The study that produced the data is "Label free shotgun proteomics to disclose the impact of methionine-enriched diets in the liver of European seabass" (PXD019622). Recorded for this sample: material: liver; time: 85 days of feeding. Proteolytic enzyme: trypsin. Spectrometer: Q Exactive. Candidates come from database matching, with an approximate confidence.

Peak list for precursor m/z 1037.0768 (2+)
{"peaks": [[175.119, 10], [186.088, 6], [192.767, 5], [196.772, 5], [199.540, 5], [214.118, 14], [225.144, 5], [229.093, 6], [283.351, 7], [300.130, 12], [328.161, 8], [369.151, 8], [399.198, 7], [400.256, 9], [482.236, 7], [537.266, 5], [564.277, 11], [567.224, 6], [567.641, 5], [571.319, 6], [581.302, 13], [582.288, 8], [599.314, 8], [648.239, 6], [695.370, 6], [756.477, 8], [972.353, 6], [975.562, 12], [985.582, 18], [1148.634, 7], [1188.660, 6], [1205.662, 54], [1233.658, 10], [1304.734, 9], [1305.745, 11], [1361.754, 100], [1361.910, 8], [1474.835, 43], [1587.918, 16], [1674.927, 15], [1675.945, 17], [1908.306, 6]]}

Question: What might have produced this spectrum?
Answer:
* VNNASLIGVGYTQSLRPGVK: firm, 99%

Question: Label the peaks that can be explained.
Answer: 1361.754: y13; 1205.662: y11; 1474.835: y14; 985.582: y9; 1587.918: y15; 214.118: b2; 581.302: b6-H2O; 300.130: internal-NNA; 1305.745: y12 isotope; 400.256: y4; 1304.734: y12; 328.161: b3; 756.477: y7; 582.288: b6-NH3; 599.314: b6; 1148.634: y10; 399.198: b4; 186.088: internal-NA; 695.370: b7-NH3; 571.319: a6; 229.093: internal-NN